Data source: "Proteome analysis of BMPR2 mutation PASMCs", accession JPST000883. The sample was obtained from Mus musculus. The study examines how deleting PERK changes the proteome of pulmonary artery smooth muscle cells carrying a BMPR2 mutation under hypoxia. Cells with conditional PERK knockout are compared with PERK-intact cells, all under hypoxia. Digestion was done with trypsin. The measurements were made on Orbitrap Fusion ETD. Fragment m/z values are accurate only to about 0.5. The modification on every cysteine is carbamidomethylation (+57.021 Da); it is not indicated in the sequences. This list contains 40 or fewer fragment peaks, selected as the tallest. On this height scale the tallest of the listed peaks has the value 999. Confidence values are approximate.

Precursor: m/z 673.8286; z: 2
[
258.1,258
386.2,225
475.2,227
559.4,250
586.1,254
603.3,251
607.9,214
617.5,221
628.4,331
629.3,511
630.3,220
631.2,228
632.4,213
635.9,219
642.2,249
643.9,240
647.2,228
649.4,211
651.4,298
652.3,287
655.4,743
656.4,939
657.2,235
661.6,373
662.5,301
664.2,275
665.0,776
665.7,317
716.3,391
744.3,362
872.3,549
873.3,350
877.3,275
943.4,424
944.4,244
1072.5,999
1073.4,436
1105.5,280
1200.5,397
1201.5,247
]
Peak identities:
| m/z | ion |
|---|---|
| 258.1 | y(2)-NH3 |
| 386.2 | y(3)-H2O |
| 475.2 | y(4) |
| 603.3 | y(5) |
| 631.2 | b(5) |
| 665.0 | p-H2O^2+ |
| 716.3 | y(6) |
| 744.3 | b(6) |
| 872.3 | b(7) |
| 873.3 | b(7) 13C |
| 943.4 | b(8) |
| 944.4 | b(8) 13C |
| 1072.5 | b(9) |
| 1073.4 | b(9) 13C |
| 1200.5 | b(10) |
| 1201.5 | b(10) 13C |
Peptide matches:
1. GRCEQLQAEQK | 99%
Mods: only the fixed ones | Calculated mass: 1345.6408 Da | Matched intensity: 45% | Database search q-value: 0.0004 | Species: Mus musculus | Measured neutral mass: 1345.643 Da